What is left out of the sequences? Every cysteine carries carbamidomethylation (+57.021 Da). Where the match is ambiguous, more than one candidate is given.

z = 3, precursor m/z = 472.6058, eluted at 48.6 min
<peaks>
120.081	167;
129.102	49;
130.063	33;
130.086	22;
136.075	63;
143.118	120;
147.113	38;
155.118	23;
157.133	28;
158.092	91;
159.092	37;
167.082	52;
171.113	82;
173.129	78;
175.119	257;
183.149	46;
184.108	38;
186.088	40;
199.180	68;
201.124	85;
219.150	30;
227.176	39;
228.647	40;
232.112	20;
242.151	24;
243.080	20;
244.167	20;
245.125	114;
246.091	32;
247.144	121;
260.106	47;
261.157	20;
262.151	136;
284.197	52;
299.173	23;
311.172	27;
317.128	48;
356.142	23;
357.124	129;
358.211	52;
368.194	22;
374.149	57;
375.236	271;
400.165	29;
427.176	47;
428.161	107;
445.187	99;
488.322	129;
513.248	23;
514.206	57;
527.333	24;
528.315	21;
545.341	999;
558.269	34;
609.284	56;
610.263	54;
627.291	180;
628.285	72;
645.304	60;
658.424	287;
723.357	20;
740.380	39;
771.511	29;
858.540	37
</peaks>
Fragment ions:
175.119,y1
262.151,y2
375.236,y3
488.322,y4
545.341,y5
658.424,y6
771.511,y7
858.540,y8
260.106,b2
374.149,b3
445.187,b4
558.269,b5
645.304,b6
158.092,y1-17
245.125,y2-17
358.211,y3-17
527.333,y5-18
528.315,y5-17
243.080,b2-17
356.142,b3-18
357.124,b3-17
427.176,b4-18
428.161,b4-17
627.291,b6-18
740.380,b7-18
232.112,a2
143.118,internal-LG-28
171.113,internal-LG
173.129,internal-LS-28
186.088,internal-NA
199.180,internal-LL-28
201.124,internal-LS
227.176,internal-LL
246.091,internal-MN
284.197,internal-LLG
299.173,internal-NAL
317.128,internal-MNA
Best hit: QMNALSLLGLLSR
Match confidence: 99%
Molecular formula: C61H110N18O18S | Matched intensity: 77% | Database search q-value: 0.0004 | Residues the ladder does not order: Q1-M2

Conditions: The proteins had been digested by trypsin. Acquisition: HCD on Q Exactive HF.